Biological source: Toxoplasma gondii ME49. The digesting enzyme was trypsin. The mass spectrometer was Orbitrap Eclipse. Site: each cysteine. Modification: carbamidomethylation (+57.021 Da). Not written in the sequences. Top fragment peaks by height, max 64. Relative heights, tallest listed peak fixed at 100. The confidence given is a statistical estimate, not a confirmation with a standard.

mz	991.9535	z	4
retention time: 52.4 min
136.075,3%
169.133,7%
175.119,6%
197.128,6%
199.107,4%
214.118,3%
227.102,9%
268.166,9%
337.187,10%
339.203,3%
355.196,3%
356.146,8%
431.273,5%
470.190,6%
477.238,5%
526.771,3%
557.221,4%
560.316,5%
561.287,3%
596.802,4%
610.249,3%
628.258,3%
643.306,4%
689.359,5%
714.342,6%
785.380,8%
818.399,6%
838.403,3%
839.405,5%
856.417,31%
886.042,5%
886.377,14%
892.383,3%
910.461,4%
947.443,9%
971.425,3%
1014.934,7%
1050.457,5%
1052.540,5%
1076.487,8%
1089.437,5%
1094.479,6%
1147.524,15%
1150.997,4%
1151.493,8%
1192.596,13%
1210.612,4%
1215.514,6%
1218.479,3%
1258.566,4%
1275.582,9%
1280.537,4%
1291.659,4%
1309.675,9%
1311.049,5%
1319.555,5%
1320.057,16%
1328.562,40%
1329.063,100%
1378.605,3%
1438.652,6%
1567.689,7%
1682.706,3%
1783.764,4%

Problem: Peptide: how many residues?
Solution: Length: 37 residues.

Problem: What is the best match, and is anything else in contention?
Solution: GKEEQAAAAPVASVPEENSASSATDEYQAEEEEEQKR - secure

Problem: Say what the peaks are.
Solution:
- y1, 175.119
- y3, 431.273
- y4, 560.316
- y5, 689.359
- y6, 818.399
- y7, 947.443
- y8, 1076.487
- y9, 1147.524
- y10, 1275.582
- y11, 1438.652
- y12, 1567.689
- y13, 1682.706
- y14, 1783.764
- y14²⁺, 892.383
- y16²⁺, 971.425
- y17²⁺, 1014.934
- y18²⁺, 1050.457
- y20²⁺, 1150.997
- y21²⁺, 1215.514
- y23²⁺, 1328.562
- y23³⁺, 886.042
- b6, 643.306
- b7, 714.342
- b8, 785.380
- b9, 856.417
- b10²⁺, 477.238
- b11, 1052.540
- b11²⁺, 526.771
- b13, 1210.612
- b14, 1309.675
- y10-NH3, 1258.566
- y23-H2O²⁺, 1319.555
- y23-NH3²⁺, 1320.057
- b9-H2O, 838.403
- b13-H2O, 1192.596
- b13-H2O²⁺, 596.802
- b14-H2O, 1291.659
- PV-CO internal, 169.133
- PV internal, 197.128
- PE-CO internal, 199.107
- AAA internal, 214.118
- PE internal, 227.102
- APV internal, 268.166
- AAPV internal, 339.203
- PVAS internal, 355.196
- PEE internal, 356.146
- PEEN internal, 470.190
- PEENS internal, 557.221
- PEENSA internal, 628.258
- Imm-Y, 136.075
- y23³⁺ M+1, 886.377
- y20²⁺ M+1, 1151.493
- y23²⁺ M+1, 1329.063

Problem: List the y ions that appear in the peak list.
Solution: y1, y3, y4, y5, y6, y7, y8, y9, y10, y11, y12, y13, y14, y16, y17, y18, y20, y21 and y23.

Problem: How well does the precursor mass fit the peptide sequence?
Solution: Using the theoretical m/z of 991.9505, one obtains an error of +3.0 ppm.

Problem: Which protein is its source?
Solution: Signal peptidase complex subunit 2 (TGME49_229030, S8GKQ0), residues 5 to 41.

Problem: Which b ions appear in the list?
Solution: b6, b7, b8, b9, b10, b11, b13 and b14.